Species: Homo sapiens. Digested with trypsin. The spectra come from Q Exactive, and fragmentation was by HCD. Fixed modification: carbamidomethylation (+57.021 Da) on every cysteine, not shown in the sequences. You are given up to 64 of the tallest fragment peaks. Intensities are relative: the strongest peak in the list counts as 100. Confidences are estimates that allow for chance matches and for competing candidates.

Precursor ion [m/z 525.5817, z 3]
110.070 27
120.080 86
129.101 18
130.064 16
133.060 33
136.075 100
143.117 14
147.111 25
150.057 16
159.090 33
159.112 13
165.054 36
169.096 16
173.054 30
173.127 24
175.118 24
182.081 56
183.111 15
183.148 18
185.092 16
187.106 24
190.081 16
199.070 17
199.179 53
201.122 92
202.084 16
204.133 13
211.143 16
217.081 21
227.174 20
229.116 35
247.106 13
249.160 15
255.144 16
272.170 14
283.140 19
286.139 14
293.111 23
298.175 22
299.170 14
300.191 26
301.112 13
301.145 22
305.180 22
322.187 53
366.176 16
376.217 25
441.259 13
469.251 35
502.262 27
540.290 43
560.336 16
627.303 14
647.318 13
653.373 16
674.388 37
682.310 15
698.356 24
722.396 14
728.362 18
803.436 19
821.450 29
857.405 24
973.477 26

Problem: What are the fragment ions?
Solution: [(133.060, "y(1) +N"), (190.081, "y(2) +G"), (185.092, "b(2) +SP"), (298.175, "b(3) +I"), (502.262, "b(5) +FG"), (728.362, "b(7) +PE"), (857.405, "b(8) +E"), (173.054, "y(2)-NH3"), (301.112, "y(3)-H2O"), (120.080, "F immonium")]

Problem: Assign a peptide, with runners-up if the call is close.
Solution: {"SPIFGPEEVNSVEGN": "99%"}

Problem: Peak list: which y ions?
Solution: y1 and y2.